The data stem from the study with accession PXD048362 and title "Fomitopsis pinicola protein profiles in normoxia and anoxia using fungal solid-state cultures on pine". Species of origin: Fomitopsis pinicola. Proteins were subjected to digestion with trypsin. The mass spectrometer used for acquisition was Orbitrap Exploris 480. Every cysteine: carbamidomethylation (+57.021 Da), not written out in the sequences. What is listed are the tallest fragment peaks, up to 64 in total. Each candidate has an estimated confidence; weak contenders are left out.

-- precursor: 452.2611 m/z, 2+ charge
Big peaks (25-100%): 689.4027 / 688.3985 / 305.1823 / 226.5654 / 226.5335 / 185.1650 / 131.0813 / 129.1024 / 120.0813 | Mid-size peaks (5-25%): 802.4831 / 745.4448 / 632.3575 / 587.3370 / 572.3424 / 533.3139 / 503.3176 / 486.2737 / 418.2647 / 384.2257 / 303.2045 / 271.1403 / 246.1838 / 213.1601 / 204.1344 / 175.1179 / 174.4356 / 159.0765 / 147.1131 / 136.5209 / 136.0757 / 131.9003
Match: SALESLGVK (99%)
Chemical formula: C39H70N10O14
Calculated monoisotopic mass: 902.5073 Da
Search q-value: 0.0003
Measured neutral mass: 902.508 Da
Order not fixed by the main ion series: S1-A2, S5-L6
Fragment matches: 147.1131: y1, 246.1838: y2, 303.2045: y3, 503.3176: y5, 632.3575: y6, 745.4448: y7, 159.0765: b2, 129.1024: y1-H2O, 131.0813: a2